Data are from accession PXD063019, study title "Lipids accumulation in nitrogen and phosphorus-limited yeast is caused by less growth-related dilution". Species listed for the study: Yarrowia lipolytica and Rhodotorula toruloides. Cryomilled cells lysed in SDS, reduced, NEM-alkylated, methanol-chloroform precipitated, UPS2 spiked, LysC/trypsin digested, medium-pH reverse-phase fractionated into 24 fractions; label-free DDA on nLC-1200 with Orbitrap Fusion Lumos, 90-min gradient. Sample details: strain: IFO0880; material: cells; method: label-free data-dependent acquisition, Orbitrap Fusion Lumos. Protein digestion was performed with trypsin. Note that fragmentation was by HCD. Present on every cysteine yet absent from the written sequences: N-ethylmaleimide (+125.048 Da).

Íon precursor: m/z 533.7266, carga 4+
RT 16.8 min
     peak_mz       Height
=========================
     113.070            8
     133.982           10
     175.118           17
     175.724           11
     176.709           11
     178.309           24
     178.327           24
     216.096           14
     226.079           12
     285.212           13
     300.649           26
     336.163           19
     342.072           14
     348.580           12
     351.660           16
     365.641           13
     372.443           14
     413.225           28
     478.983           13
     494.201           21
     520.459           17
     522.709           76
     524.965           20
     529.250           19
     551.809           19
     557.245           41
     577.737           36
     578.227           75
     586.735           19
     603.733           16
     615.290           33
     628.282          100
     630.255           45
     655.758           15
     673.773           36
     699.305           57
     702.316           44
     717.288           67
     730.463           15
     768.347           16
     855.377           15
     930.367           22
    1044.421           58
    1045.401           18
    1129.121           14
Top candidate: AAHGGYAASSSQGGCSSDTHR [99%]
Chemical formula: C84H126N30O34S
Theoretical neutral mass: 2130.8773 Da
Bond coverage: 13 of 20
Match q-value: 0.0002
Observed mass: 2130.877 Da
Residues whose order the peaks leave open: A1-Y6, S17-D18, T19-H20
Fragment matches: 175.118 y1, 216.096 int. SQ, 351.660 y6++, 413.225 y3, 494.201 y8++, 522.709 y9++, 529.250 a6, 557.245 b6, 577.737 y10-H2O++, 578.227 y10-NH3++, 586.735 y10++, 615.290 y5, 628.282 b7, 630.255 y11++, 673.773 y12++, 702.316 y6, 717.288 y13++, 768.347 b9-H2O, 855.377 b10-H2O, 930.367 y7, 1044.421 y9